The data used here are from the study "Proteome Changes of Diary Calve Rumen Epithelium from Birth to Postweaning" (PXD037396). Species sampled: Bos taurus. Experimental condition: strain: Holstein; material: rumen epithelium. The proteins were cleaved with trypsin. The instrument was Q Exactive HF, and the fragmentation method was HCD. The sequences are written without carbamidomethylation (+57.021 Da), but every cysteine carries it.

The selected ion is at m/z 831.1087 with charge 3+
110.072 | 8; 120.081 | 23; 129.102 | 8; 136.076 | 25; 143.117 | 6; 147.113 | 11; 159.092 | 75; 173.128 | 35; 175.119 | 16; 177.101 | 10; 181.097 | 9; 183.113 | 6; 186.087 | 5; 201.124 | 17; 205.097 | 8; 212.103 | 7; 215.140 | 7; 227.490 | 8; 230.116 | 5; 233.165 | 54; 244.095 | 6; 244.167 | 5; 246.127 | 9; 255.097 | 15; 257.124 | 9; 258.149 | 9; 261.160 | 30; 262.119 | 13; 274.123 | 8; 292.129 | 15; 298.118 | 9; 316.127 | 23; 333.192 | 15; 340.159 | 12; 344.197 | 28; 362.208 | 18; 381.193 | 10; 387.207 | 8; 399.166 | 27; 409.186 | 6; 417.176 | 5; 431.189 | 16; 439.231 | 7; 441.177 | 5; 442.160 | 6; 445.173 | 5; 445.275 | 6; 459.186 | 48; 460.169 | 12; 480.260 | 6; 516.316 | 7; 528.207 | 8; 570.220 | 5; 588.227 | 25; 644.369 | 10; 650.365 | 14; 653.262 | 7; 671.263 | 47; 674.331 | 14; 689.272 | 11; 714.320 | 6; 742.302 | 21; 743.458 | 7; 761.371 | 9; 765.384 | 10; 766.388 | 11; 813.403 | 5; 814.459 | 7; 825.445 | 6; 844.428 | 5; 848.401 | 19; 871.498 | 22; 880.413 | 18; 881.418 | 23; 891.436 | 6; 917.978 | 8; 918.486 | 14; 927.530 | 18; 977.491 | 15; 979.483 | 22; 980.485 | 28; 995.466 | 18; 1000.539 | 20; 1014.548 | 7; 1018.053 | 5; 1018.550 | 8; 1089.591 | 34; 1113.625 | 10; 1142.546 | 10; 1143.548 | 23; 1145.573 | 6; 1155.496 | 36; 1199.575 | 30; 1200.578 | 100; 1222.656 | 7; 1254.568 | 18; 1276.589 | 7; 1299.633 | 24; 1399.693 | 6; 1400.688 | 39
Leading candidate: AGQTVTVWAAGAGVAHSPPSTLVWK 90%
Mods: none
Calculated monoisotopic mass: 2490.3019 Da
Source protein: Lamin-B2 (LMNB2, F1MJI7)
Protein's organism: Bos taurus
Observed mass: 2490.304 Da
Residues whose order the peaks leave open: A1-Q3, T4-V5, T6-V7, W8-V14, A15-H16, P18-V23
Annotated peaks: 110.072: immonium H, 129.102: y1-H2O, 147.113: y1, 159.092: immonium W, 257.124: b3, 333.192: y2, 340.159: b4-H2O, 439.231: b5-H2O, 917.978: y18(2+), 918.486: y18(2+) M+1, 927.530: y8, 1014.548: y9, 1018.053: y20(2+), 1018.550: y20(2+) M+1, 1222.656: y11
Likely co-fragmented peptide: FITVGYVDDTQFVR, 2+, precursor 830.43. Ions: 175.119: y1, 261.160: b2, 362.208: b3, 650.365: y5, 765.384: y6, 880.413: y7, 979.483: y8, 1142.546: y9, 1199.575: y10, 1399.693: y12